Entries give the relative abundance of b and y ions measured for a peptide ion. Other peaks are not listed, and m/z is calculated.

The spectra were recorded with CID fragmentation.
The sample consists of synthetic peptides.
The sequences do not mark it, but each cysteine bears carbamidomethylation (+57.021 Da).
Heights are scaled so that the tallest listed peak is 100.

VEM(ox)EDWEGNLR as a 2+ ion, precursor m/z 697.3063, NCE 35
229.12	4% "b2+"
288.20	12% "y2+"
294.66	1% "y5++"
376.15	12% "b3+"
402.25	8% "y3+"
459.27	78% "y4+"
505.20	10% "b4+"
583.25	100% "y9++"
588.31	63% "y5+"
620.22	31% "b5+"
647.77	24% "y10++"
774.39	53% "y6+"
806.30	29% "b6+"
889.42	43% "y7+"
935.35	37% "b7+"
992.37	5% "b8+"
1018.46	46% "y8+"
1106.41	11% "b9+"
1165.49	32% "y9+"
1219.49	13% "b10+"

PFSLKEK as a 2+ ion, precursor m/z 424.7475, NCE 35
147.11	3% "y1+"
245.13	28% "b2+"
276.16	4% "y2+"
302.69	1% "y5++"
332.16	7% "b3+"
351.69	1% "b6++"
376.22	4% "y6++"
404.25	4% "y3+"
445.24	3% "b4+"
517.33	7% "y4+"
573.34	4% "b5+"
604.37	100% "y5+"
702.38	7% "b6+"
751.43	29% "y6+"

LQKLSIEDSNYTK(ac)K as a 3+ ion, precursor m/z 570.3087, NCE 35
242.15	18% "b2+"
285.68	1% "b5++"
291.17	1% "y4++"
317.22	11% "y2+"
342.23	4% "b6++"
348.19	4% "y5++"
370.24	5% "b3+"
391.71	9% "y6++"
406.75	14% "b7++"
418.27	43% "y3+"
449.22	12% "y7++"
464.26	26% "b8++"
483.33	6% "b4+"
507.78	14% "b9++"
513.74	10% "y8++"
564.80	5% "b10++"
581.33	47% "y4+"
613.80	4% "y10++"
646.33	18% "b11++"
670.34	8% "y11++"
683.45	18% "b6+"
695.37	31% "y5+"
696.85	10% "b12++"
734.39	100% "y12++"
782.40	36% "y6+"
798.42	23% "y13++"
812.49	17% "b7+"
897.43	33% "y7+"
927.51	7% "b8+"
1014.55	4% "b9+"
1026.47	9% "y8+"
1128.59	3% "b10+"

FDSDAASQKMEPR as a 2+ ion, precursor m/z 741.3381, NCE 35
263.10	6% "b2+"
272.17	98% "y2+"
350.13	3% "b3+"
394.71	1% "y6++"
401.21	15% "y3+"
438.22	5% "y7++"
465.16	11% "b4+"
473.74	5% "y8++"
509.26	37% "y9++"
532.25	37% "y4+"
536.20	6% "b5+"
541.23	2% "b10++"
566.77	7% "y10++"
605.76	4% "b11++"
607.24	7% "b6+"
610.29	100% "y11++"
654.28	6% "b12++"
660.35	36% "y5+"
667.80	14% "y12++"
694.27	11% "b7+"
788.41	22% "y6+"
822.33	11% "b8+"
875.44	60% "y7+"
946.48	46% "y8+"
950.42	9% "b9+"
1017.51	28% "y9+"
1081.46	20% "b10+"
1132.54	5% "y10+"
1210.50	99% "b11+"
1219.57	5% "y11+"

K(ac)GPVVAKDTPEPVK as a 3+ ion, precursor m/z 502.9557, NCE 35
147.11	1% "y1+"
228.13	14% "b2+"
285.17	3% "y5++"
325.19	3% "b3+"
335.69	1% "y6++"
343.23	16% "y3+"
419.25	10% "b8++"
424.26	9% "b4+"
457.25	9% "y8++"
469.77	12% "b9++"
492.77	7% "y9++"
518.30	1% "b10++"
523.32	11% "b5+"
542.31	13% "y10++"
569.33	28% "y5+"
582.82	11% "b11++"
591.84	4% "y11++"
594.36	14% "b6+"
631.34	11% "b12++"
640.37	100% "y12++"
668.88	38% "y13++"
670.38	13% "y6+"
680.88	5% "b13++"
722.46	2% "b7+"
785.40	23% "y7+"
913.50	2% "y8+"
938.53	5% "b9+"
984.54	2% "y9+"
1083.60	1% "y10+"

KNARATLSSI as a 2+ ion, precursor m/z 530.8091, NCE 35
219.13	28% "y2+"
243.15	3% "b2+"
271.16	3% "b5++"
306.17	11% "y3+"
314.18	1% "b3+"
321.69	3% "b6++"
374.22	2% "y7++"
378.23	31% "b7++"
409.74	1% "y8++"
419.25	3% "y4+"
421.75	61% "b8++"
465.26	96% "b9++"
466.76	3% "y9++"
470.28	12% "b4+"
520.30	2% "y5+"
541.32	7% "b5+"
591.33	2% "y6+"
642.37	14% "b6+"
747.44	6% "y7+"
755.45	54% "b7+"
818.47	25% "y8+"
842.48	30% "b8+"
929.52	10% "b9+"
932.52	100% "y9+"

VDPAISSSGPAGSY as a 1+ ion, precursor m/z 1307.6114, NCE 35
494.22	6% "y5+"
496.28	1% "b5+"
551.25	15% "y6+"
638.28	11% "y7+"
670.34	2% "b7+"
725.31	12% "y8+"
757.37	9% "b8+"
812.34	37% "y9+"
814.39	19% "b9+"
911.45	1% "b10+"
925.43	15% "y10+"
982.48	27% "b11+"
1039.51	22% "b12+"
1093.52	100% "y12+"
1126.54	50% "b13+"

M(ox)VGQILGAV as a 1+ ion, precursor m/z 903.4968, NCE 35
304.13	2% "b3+"
432.19	12% "b4+"
472.31	2% "y5+"
545.28	31% "b5+"
600.37	2% "y6+"
657.39	5% "y7+"
658.36	55% "b6+"
715.38	16% "b7+"
786.42	100% "b8+"

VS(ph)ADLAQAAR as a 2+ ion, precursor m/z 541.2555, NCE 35
175.12	2% "y1+"
246.16	4% "y2+"
267.07	2% "b2+"
317.19	9% "y3+"
408.22	2% "y8++"
445.25	14% "y4+"
453.14	4% "b4+"
491.72	100% "y9++"
516.29	19% "y5+"
566.22	2% "b5+"
629.37	7% "y6+"
637.26	1% "b6+"
744.40	5% "y7+"
765.32	2% "b7+"
815.44	5% "y8+"
982.44	1% "y9+"

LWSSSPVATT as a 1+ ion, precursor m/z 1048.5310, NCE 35
387.20	2% "b3+"
474.23	2% "b4+"
488.27	85% "y5+"
561.27	8% "b5+"
575.30	17% "y6+"
658.32	3% "b6+"
662.34	14% "y7+"
757.39	20% "b7+"
828.43	73% "b8+"
929.47	100% "b9+"
935.45	2% "y9+"

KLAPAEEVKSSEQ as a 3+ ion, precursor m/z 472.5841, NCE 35
147.08	11% "y1+"
241.16	2% "b5++"
242.19	1% "b2+"
276.12	2% "y2+"
305.68	7% "b6++"
313.22	10% "b3+"
339.18	6% "y6++"
370.20	7% "b7++"
403.70	4% "y7++"
410.28	2% "b4+"
419.74	18% "b8++"
450.18	9% "y4+"
481.31	8% "b5+"
483.78	4% "b9++"
527.30	3% "b10++"
552.26	3% "y10++"
570.82	14% "b11++"
578.28	24% "y5+"
610.36	12% "b6+"
635.34	100% "b12++"
644.33	4% "y12++"
677.35	10% "y6+"
739.40	16% "b7+"
806.39	4% "y7+"
838.47	7% "b8+"